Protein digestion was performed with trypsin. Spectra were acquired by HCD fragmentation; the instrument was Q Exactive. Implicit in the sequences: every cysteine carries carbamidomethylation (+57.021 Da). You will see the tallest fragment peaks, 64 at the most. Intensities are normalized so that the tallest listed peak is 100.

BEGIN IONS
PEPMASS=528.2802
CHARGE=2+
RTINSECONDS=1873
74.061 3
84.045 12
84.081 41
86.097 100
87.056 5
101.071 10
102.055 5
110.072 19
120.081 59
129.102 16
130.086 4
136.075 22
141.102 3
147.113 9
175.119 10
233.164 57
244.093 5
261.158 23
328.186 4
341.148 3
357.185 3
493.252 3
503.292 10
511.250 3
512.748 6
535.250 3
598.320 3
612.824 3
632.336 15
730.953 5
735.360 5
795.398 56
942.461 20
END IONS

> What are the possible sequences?
LFYEK[GG]NK
Chance of being right: 99%

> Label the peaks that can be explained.
84.045 is E-18 immonium; 84.081 is K-17 immonium; 86.097 is L/I immonium; 87.056 is N immonium; 102.055 is E immonium; 120.081 is F immonium; 129.102 is y1-18; 130.086 is y1-17; 136.075 is Y immonium; 147.113 is y1; 233.164 is a2; 261.158 is b2; 357.185 is K[GG]N internal; 503.292 is y3; 535.250 is b4-18; 632.336 is y4; 795.398 is b5; 942.461 is y6

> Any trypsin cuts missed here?
No site was missed.